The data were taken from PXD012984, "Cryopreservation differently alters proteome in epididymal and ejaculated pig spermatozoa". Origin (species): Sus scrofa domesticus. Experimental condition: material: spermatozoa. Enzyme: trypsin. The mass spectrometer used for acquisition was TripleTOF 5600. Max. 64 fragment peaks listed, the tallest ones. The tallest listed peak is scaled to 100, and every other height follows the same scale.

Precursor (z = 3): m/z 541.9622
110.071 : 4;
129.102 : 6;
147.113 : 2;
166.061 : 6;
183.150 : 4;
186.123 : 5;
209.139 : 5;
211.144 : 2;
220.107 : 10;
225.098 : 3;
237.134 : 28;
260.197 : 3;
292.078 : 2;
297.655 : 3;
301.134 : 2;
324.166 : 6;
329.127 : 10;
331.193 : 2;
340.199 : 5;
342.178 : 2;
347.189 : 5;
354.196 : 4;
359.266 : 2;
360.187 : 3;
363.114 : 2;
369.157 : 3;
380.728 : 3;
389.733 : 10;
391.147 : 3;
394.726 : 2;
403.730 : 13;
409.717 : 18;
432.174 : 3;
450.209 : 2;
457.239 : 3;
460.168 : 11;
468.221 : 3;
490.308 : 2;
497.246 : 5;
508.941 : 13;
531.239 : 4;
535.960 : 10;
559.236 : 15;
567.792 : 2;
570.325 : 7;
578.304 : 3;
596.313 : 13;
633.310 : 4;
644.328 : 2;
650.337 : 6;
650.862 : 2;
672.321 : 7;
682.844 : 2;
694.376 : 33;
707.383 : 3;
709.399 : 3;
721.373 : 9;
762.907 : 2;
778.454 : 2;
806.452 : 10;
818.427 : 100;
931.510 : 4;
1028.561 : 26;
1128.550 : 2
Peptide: VHSSGKPIPAC[Carbamidomethyl]MVLK
Chance of being right: 99%
Close rivals: -
Modifications: carbamidomethylation on C11
Calculated mass: 1622.8637 Da
Matched intensity: 85%
Cleavages seen: 13 of 14
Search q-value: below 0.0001
Neutral mass: 1622.865 Da
Peak assignments:
| m/z | ion |
|---|---|
| 110.071 | imm H |
| 129.102 | y1-H2O+ |
| 147.113 | y1+ |
| 183.150 | int PI-CO |
| 186.123 | int GK |
| 209.139 | a2+ |
| 211.144 | int PI |
| 225.098 | int HS |
| 237.134 | b2+ |
| 260.197 | y2+ |
| 292.078 | int C[Carbamidomethyl]M |
| 324.166 | b3+ |
| 329.127 | int PAC[Carbamidomethyl] |
| 347.189 | b7++ |
| 359.266 | y3+ |
| 360.187 | int SSGK |
| 363.114 | int AC[Carbamidomethyl]M |
| 391.147 | int C[Carbamidomethyl]MV |
| 394.726 | b8-H2O++ |
| 403.730 | b8++ |
| 409.717 | y7++ |
| 450.209 | b5-H2O+ |
| 460.168 | int PAC[Carbamidomethyl]M |
| 468.221 | b5+ |
| 490.308 | y4+ |
| 508.941 | y14+++ |
| 535.960 | parent-H2O+++ |
| 559.236 | int PAC[Carbamidomethyl]MV |
| 567.792 | b11++ |
| 570.325 | y10-NH3++ |
| 578.304 | b6-H2O+ |
| 596.313 | b6+ |
| 633.310 | b12++ |
| 650.337 | y5+ |
| 650.862 | y12++ |
| 672.321 | int PAC[Carbamidomethyl]MVL |
| 682.844 | b13++ |
| 694.376 | y13++ |
| 721.373 | y6+ |
| 762.907 | y14++ |
| 778.454 | a8+ |
| 806.452 | b8+ |
| 818.427 | y7+ |
| 931.510 | y8+ |
| 1028.561 | y9+ |